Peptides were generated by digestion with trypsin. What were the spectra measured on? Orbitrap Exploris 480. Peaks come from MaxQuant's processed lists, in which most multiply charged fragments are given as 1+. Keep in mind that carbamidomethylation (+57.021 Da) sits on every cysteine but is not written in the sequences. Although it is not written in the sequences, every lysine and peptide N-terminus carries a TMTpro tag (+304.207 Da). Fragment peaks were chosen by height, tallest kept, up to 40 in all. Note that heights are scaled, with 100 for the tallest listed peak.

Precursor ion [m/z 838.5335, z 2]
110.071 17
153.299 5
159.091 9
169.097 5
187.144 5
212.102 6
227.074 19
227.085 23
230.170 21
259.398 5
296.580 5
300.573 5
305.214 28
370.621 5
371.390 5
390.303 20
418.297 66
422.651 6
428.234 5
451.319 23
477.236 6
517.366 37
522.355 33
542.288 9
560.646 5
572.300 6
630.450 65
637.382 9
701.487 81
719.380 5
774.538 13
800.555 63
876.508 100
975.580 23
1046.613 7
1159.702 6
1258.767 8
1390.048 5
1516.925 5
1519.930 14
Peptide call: LVLAVPAADAK (confidence 99%)
Molecular formula: C65[13C]14H136N14[15N]4O20; Calculated mass: 1675.0529 Da; Backbone bonds with an ion: 8 of 10; Measured neutral mass: 1675.052 Da
Interpreted peaks: 169.10 is PA internal, 305.21 is tag ion, 390.30 is a1, 418.30 is b1, 451.32 is y1, 517.37 is b2, 522.36 is y2, 630.45 is b3, 637.38 is y3, 701.49 is b4, 800.56 is b5, 876.51 is y6, 975.58 is y7, 1046.61 is y8, 1159.70 is y9, 1258.77 is y10